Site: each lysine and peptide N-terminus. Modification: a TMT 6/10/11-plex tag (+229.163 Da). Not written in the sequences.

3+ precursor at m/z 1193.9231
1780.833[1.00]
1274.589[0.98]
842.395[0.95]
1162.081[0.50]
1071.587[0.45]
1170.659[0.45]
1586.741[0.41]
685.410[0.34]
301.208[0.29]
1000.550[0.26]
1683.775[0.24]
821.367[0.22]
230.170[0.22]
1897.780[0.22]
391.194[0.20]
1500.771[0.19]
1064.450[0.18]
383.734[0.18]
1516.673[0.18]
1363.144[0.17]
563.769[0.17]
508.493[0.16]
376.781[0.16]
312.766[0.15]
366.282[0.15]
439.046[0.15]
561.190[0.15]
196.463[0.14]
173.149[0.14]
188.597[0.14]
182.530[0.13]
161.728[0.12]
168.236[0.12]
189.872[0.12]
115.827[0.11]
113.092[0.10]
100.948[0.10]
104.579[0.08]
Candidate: APISSVESAVQSDTPTPPPSQPLNETAEEESR 90%
Error: +1.3 ppm; Matched intensity: 64%; Bond coverage: 13 of 31; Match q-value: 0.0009; Residues the ladder does not order: P2-S5, V6-S8, Q11-D13, T14-T16, P19-Q21, P22-L23, N24-E25, T26-E29, E30-R32
Annotated peaks:
| m/z | ion |
|---|---|
| 230.170 | tag ion |
| 301.208 | b1 |
| 391.194 | y3 |
| 685.410 | b5 |
| 821.367 | y7 |
| 842.395 | y15++ |
| 1000.550 | b8 |
| 1064.450 | y9 |
| 1071.587 | b9 |
| 1170.659 | b10 |
| 1274.589 | y11 |
| 1500.771 | b13 |
| 1586.741 | y14 |
| 1683.775 | y15 |
| 1780.833 | y16 |

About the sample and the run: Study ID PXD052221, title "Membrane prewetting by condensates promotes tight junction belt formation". Sample source (organism): Canis lupus familiaris. The proteins had been digested by trypsin. The data come from Orbitrap Fusion Lumos.